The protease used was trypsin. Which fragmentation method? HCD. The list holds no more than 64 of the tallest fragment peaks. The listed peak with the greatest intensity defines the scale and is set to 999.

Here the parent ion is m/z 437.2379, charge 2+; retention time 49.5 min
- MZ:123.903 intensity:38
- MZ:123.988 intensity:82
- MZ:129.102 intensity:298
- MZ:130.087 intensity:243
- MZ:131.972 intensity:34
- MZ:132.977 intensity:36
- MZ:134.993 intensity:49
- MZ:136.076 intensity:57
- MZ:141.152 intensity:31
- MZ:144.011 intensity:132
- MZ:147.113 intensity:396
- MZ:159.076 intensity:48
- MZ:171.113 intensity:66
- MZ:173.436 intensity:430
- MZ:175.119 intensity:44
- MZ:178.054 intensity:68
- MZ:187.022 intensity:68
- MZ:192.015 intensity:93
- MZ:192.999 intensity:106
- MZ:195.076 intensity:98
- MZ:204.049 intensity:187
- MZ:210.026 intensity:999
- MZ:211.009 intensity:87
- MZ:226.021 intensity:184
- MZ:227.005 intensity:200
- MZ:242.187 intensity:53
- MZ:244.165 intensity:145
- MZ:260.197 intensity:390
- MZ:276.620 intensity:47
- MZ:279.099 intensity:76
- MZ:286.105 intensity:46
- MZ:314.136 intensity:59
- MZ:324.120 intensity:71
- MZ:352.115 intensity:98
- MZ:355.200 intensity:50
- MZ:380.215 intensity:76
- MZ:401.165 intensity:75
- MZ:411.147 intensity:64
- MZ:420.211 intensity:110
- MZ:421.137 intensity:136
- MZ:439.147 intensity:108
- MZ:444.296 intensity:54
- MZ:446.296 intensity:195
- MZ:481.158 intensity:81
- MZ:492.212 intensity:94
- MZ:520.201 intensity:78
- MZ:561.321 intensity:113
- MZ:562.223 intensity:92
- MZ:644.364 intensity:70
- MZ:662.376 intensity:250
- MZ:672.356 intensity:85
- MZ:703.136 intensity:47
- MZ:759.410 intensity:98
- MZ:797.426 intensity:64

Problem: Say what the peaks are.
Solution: 147.113 -> y1 | 260.197 -> y2 | 446.296 -> y4 | 561.321 -> y5 | 662.376 -> y6 | 759.410 -> y7 | 380.215 -> y7(2+) | 129.102 -> y1-H2O | 130.087 -> y1-NH3 | 242.187 -> y2-H2O | 644.364 -> y6-H2O | 195.076 -> b2-NH3 | 411.147 -> b4-NH3 | 314.136 -> int. PTD | 401.165 -> int. PTDS

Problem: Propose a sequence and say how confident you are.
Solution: NPTDSVLK
P(correct): 99%

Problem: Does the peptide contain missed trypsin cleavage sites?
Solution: No.

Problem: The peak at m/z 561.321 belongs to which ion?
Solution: m/z 561.321 is assigned as y5, that is, the last 5 residues (DSVLK), charge 1+.

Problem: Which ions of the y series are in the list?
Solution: y1, y2, y4, y5, y6 and y7.